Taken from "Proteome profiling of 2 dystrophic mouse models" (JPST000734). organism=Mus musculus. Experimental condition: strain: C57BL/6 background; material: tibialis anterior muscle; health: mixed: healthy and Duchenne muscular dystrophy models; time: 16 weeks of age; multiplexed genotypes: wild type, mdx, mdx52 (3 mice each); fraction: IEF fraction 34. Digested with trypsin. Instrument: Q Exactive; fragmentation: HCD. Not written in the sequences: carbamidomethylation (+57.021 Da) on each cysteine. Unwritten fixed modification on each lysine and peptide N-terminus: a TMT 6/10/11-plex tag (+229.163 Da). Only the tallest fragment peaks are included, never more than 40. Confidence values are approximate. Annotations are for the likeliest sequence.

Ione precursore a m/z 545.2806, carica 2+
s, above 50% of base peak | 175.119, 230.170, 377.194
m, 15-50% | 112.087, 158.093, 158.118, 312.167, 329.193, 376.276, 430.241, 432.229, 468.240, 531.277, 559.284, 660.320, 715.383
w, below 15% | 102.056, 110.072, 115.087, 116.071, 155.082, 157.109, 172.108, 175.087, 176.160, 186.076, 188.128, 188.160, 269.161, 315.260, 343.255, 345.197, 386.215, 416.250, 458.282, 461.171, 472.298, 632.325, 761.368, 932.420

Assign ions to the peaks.
y1 = 175.119; y3 = 329.193; y4 = 430.241; y5 = 559.284; b1 = 416.250; b2 = 531.277; b3 = 660.320; b4 = 761.368; y1-H2O = 157.109; y1-NH3 = 158.093; y3-NH3 = 312.167; a3 = 632.325; imm(E) = 102.056; imm(R-NH3) = 112.087; intact tag = 230.170

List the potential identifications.
WDETPGR, probability 99%

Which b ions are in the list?
b1, b2, b3 and b4.

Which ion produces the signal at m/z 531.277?
Peak m/z 531.277 -> b2: the first 2 residues (WD), charge 1+.

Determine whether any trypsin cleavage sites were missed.
Zero missed sites.